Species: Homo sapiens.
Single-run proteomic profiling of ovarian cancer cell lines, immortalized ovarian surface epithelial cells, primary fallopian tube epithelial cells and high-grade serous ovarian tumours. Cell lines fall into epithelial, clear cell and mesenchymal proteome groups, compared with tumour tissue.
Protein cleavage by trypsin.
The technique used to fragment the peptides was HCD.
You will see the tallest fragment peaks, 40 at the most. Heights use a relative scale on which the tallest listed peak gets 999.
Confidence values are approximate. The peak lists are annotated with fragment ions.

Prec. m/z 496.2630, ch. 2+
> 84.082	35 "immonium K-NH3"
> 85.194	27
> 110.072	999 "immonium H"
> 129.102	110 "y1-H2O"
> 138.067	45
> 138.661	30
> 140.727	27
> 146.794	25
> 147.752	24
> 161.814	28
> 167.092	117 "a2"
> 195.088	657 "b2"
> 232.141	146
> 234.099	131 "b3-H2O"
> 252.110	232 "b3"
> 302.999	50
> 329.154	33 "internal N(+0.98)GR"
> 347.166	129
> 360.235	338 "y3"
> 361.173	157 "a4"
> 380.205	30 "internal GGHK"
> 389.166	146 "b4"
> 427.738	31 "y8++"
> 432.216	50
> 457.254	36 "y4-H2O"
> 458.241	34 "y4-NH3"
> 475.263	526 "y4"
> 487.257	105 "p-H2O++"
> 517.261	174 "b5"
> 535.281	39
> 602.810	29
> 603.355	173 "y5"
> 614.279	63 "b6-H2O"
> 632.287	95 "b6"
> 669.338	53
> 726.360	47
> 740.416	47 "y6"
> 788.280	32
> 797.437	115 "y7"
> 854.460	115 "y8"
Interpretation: HGGHKN(+0.98)GRK
Estimated probability: 0.99
Modifications: deamidation on N6 | Molecular formula: C40H66N18O12 | Organism: Homo sapiens